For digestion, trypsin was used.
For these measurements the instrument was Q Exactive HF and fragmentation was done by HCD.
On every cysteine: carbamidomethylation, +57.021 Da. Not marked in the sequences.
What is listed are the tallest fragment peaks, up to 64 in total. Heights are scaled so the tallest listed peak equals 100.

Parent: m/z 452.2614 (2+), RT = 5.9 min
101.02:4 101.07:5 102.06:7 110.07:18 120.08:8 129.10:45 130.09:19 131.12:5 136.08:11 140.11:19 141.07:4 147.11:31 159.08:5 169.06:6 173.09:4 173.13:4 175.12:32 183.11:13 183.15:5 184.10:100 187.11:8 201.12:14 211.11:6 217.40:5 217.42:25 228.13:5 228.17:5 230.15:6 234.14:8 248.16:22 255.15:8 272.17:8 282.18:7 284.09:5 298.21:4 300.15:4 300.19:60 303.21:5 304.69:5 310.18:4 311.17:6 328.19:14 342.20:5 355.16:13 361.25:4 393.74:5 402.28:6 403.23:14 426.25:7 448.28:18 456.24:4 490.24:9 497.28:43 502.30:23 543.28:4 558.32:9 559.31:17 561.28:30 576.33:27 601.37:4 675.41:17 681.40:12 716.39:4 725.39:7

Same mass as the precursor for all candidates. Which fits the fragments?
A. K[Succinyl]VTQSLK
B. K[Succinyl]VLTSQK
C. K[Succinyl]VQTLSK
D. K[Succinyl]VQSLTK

The peptide is K[Succinyl]VQSLTK (D). Counting the matched b and y ions gives 4 for A, 4 for B, 7 for C and 9 for D.

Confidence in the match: 0.99
Fragment ions: 101.07 Q immonium; 129.10 y1-H2O; 130.09 y1-NH3; 147.11 y1; 201.12 a1; 230.15 y2-H2O; 248.16 y2; 300.19 a2; 310.18 b2-H2O; 328.19 b2; 361.25 y3; 448.28 y4; 456.24 b3; 543.28 b4; 558.32 y5-H2O; 559.31 y5-NH3; 576.33 y5; 675.41 y6